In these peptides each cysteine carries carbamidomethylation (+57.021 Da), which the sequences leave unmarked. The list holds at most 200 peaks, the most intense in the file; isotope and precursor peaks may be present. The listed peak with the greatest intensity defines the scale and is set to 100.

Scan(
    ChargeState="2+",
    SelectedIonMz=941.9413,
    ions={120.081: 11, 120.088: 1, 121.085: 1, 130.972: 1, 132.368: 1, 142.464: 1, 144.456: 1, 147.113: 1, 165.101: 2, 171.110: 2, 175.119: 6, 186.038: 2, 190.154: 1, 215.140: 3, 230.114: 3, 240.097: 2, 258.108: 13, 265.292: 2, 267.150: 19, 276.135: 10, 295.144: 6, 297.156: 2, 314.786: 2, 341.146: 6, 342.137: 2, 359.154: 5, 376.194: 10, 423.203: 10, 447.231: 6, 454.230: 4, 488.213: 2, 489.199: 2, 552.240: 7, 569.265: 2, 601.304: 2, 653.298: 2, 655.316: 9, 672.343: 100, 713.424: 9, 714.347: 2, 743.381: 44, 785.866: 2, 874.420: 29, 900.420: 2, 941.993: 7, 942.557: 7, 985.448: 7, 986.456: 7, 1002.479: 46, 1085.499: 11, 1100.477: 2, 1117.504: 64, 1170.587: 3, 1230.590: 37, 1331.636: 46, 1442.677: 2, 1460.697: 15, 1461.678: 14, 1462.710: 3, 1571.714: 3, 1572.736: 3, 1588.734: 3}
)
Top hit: FFQETLDQMAPQASNR
Assignment confidence: almost certain, 99%
Modified residues: none
Formula: C81H123N23O27S
Monoisotopic mass: 1881.8679 Da
Intensity explained: 83%
Backbone bonds with an ion: 12 of 15
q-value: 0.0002
Observed mass: 1881.868 Da
Peak identities: 120.081 is imm(F); 121.085 is imm(F) isotope; 175.119 is y1; 215.140 is int TL; 230.114 is int QE-CO; 240.097 is int QE-H2O; 258.108 is int QE; 267.150 is a2; 276.135 is int FQ; 295.144 is b2; 297.156 is int APQ; 341.146 is int QET-H2O; 359.154 is int QET; 376.194 is y3; 423.203 is b3; 447.231 is y4; 552.240 is b4; 653.298 is b5; 655.316 is y6-NH3; 672.343 is y6; 743.381 is y7; 785.866 is y14-H2O^2; 874.420 is y8; 985.448 is y9-NH3; 986.456 is y9-NH3 isotope; 1002.479 is y9; 1100.477 is y10-NH3; 1117.504 is y10; 1230.590 is y11; 1331.636 is y12; 1442.677 is y13-H2O; 1571.714 is y14-NH3; 1588.734 is y14

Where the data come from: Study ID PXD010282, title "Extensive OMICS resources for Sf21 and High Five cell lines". The study covers Spodoptera frugiperda and Trichoplusia ni. The sample: strain: High Five; material: cells; extract: tryptic peptides, high pH reversed-phase prefractionated; method: MaxQuant Andromeda peak list, HCD FTMS. The proteins had been digested by trypsin. The peak lists were processed by MaxQuant, which moves fragments of known charge to their 1+ m/z.